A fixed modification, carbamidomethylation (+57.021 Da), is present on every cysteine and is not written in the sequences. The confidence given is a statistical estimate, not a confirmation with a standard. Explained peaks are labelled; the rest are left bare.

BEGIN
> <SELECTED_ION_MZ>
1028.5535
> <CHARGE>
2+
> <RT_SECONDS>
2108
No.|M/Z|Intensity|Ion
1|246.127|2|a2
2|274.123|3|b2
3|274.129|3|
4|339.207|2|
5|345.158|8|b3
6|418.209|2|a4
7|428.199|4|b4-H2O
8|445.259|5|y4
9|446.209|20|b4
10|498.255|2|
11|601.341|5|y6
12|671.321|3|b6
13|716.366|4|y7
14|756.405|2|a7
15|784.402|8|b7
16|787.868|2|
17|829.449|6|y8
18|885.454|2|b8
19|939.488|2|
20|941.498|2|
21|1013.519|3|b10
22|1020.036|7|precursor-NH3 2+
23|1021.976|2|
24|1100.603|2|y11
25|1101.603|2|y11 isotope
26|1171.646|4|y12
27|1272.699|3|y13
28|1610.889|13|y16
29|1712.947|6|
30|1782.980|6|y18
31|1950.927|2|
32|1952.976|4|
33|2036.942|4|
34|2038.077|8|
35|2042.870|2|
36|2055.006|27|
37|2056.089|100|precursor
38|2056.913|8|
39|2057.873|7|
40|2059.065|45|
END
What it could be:
#1 [+43.0058]-MVATPQITAGTILDGVNVGR (confidence 90%)
Molecular formula: C87H150N26O29S
Calculated monoisotopic mass: 2055.0783 Da
Precursor error: +6.9 ppm
Intensity explained: 63%
Cleavages seen: 12 of 19
From protein: Supervillin (Svil, Q8K4L3)
Observed mass: 2055.092 Da
Stretches of unproven order: M1-V2, P5-Q6, T11-I12, G15-V16, N17-R20

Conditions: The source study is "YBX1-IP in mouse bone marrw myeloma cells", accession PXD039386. The analysed material came from Mus musculus. Conditions of this sample: material: bone marrow myeloma cells; treatment: immunoprecipitation with anti-YBX1 antibody; extract: YBX1 immunoprecipitate, in-gel trypsin digest. Enzyme used for proteolysis: trypsin. Which instrument and fragmentation? Q Exactive HF and CID.